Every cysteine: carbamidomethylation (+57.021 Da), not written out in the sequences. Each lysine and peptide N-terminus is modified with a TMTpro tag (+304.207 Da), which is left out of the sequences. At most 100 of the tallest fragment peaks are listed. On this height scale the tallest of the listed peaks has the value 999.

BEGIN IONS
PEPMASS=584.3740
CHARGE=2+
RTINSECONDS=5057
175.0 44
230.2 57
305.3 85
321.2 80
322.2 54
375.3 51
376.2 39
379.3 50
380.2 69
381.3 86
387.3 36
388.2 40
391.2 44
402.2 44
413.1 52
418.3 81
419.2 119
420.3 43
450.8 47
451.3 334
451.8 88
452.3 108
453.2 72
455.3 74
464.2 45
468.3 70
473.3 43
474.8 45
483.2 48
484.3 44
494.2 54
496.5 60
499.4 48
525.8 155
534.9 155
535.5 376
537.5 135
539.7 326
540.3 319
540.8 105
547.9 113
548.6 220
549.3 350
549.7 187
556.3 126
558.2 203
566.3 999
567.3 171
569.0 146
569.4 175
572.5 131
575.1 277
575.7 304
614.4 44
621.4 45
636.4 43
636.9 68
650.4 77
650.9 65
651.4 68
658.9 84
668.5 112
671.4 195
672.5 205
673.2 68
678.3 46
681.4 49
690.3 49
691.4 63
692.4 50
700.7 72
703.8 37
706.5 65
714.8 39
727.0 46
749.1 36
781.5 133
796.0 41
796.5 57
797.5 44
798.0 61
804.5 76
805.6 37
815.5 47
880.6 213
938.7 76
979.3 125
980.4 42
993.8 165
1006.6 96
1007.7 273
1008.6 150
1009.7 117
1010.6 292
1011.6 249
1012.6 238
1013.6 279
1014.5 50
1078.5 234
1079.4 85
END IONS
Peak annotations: 175.0 [y1], 387.3 [y3], 468.3 [b1], 575.7 [prec-H2O 2+], 650.4 [b3-H2O], 668.5 [b3], 781.5 [b4], 880.6 [b5], 993.8 [b6]
Best candidate: YSLLVLR, probability 0.90
Chemical formula: C49[13C]7H95N11[15N]2O13 | Monoisotopic mass: 1166.7348 Da | Error: -1.1 ppm | Matched intensity: 10% | Protein match: Transcriptional regulator, HxlR family (KY5_1034, A0A291Q366) | Position in protein: 20-26

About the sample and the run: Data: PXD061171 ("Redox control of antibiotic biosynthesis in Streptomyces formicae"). Sample from Streptomyces formicae. The peptides come from proteins digested with trypsin. The peptide ions were fragmented by CID; the mass spectrometer was Orbitrap Eclipse. Expect fragment mass errors of up to 0.5 m/z.